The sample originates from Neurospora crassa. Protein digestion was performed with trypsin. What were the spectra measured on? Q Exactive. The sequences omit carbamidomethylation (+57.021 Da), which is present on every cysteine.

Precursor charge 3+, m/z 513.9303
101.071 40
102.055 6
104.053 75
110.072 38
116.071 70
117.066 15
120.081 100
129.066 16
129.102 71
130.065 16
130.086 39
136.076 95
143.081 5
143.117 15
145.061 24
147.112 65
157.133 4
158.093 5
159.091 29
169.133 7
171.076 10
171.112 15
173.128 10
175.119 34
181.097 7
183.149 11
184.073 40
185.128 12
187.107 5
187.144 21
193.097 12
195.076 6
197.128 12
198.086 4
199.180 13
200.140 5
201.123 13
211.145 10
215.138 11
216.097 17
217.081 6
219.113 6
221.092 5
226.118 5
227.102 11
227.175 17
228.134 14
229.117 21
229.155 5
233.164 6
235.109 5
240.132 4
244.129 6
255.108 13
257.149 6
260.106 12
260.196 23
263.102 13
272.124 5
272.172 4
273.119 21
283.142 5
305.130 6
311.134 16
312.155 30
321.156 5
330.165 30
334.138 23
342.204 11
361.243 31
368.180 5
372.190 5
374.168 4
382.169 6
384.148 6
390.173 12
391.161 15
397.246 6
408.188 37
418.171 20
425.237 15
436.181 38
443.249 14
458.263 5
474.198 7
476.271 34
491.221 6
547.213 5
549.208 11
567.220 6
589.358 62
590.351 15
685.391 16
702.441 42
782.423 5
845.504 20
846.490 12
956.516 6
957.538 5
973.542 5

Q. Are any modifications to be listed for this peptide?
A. Yes, modified as follows: methylation on E8.

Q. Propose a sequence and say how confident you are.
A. SGAGYMQE(+14.02)LLDTIK, probability 90%

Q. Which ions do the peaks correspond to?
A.
m/z 136.076: imm(Y)
m/z 104.053: imm(M)
m/z 129.102: y1-H2O
m/z 147.112: y1
m/z 589.358: y5
m/z 702.441: y6
m/z 101.071: imm(Q)
m/z 130.086: y1-NH3
m/z 436.181: b5
m/z 408.188: a5
m/z 476.271: y4
m/z 361.243: y3
m/z 330.165: int. LDT
m/z 312.155: int. LDT-H2O
m/z 145.061: b2
m/z 260.196: y2
m/z 273.119: b4
m/z 418.171: b5-H2O
m/z 845.504: y7
m/z 216.097: b3
m/z 117.066: a2
m/z 443.249: int. LLDT
m/z 255.108: b4-H2O
m/z 549.208: b6-H2O
m/z 342.204: int. LLD
m/z 567.220: b6
m/z 956.516: y8-NH3
m/z 458.263: y4-H2O
m/z 973.542: y8
m/z 198.086: b3-H2O

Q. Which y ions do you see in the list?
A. y1, y2, y3, y4, y5, y6, y7 and y8.

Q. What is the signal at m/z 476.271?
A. The m/z 476.271 peak is y4, meaning the last 4 residues (DTIK), charge 1+.